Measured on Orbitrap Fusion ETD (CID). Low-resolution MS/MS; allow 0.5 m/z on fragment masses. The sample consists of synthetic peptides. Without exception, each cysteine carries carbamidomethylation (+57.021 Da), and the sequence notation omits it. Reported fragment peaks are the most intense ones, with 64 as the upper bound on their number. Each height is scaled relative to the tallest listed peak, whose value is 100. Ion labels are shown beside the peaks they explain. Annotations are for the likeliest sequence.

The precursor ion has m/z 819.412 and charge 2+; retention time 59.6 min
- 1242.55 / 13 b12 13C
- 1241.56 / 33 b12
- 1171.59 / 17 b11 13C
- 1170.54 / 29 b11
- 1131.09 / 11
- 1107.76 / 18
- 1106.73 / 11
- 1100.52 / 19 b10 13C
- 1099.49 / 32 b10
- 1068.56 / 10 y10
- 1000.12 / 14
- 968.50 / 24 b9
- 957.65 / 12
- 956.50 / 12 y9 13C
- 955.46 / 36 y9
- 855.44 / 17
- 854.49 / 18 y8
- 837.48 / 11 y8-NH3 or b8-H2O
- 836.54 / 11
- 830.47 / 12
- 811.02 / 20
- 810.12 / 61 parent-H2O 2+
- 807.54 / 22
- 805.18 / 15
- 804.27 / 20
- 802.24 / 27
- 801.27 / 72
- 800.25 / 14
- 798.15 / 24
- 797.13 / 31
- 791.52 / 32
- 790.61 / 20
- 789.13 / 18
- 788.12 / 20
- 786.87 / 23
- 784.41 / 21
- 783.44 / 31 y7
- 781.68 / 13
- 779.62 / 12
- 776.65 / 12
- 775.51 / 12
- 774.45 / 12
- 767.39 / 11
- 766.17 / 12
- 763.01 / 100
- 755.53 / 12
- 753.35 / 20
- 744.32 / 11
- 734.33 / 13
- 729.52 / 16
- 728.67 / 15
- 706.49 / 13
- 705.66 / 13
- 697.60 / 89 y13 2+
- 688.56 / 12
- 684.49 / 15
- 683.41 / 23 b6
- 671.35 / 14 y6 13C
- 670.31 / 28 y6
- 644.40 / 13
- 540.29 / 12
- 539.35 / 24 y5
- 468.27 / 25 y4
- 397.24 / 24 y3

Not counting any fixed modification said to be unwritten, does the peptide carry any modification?
No.

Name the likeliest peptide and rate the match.
DEPLDITALMAAIQH
Chance of being right: 0.99
Not ruled out: none

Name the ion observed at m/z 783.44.
You are looking at y7 at m/z 783.44, which corresponds to the last 7 residues (LMAAIQH), charge 1+.

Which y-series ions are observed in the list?
y3, y4, y5, y6, y7, y8, y9, y10 and y13.

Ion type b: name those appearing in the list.
b6, b9, b10, b11 and b12.